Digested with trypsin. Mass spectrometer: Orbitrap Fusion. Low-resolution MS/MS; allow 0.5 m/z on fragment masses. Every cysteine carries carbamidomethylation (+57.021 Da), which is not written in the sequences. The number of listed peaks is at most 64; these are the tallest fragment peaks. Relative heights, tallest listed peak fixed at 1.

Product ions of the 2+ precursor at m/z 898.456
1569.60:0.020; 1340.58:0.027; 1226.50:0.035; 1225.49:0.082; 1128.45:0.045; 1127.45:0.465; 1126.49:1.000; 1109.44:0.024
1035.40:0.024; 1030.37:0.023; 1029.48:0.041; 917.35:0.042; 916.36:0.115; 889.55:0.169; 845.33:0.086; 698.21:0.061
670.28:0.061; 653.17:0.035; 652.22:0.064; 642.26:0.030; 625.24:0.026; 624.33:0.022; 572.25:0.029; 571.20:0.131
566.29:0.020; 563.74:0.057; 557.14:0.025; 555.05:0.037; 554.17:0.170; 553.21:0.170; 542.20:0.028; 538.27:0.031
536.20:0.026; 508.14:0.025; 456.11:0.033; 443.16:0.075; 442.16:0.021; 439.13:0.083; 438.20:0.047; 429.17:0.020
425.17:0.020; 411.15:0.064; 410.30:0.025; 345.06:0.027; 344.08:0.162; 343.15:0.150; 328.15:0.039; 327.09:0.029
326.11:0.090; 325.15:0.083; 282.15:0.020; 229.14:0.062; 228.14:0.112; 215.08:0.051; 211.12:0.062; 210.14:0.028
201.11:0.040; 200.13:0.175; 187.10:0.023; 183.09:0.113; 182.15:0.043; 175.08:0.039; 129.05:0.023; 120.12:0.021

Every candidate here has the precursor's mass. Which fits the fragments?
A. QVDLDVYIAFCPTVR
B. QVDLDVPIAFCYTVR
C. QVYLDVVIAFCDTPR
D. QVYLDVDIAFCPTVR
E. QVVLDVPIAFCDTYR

It's B: QVDLDVPIAFCYTVR.

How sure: 0.99
Identified fragments: 120.12 -> imm(F); 175.08 -> y1; 200.13 -> a2; 210.14 -> b2-H2O; 211.12 -> b2-NH3; 228.14 -> b2; 325.15 -> b3-H2O; 326.11 -> b3-NH3; 343.15 -> b3; 438.20 -> b4-H2O; 439.13 -> b4-NH3; 456.11 -> b4; 538.27 -> y4; 553.21 -> b5-H2O; 554.17 -> b5-NH3; 555.05 -> b5-NH3 isotope; 563.74 -> y9^2; 571.20 -> b5; 572.25 -> b5 isotope; 642.26 -> a6; 652.22 -> b6-H2O; 670.28 -> b6; 698.21 -> y5; 845.33 -> y6; 889.55 -> precursor-H2O^2; 916.36 -> y7; 917.35 -> y7 isotope; 1029.48 -> y8; 1030.37 -> y8 isotope; 1109.44 -> y9-NH3; 1126.49 -> y9; 1127.45 -> y9 isotope; 1225.49 -> y10; 1226.50 -> y10 isotope; 1340.58 -> y11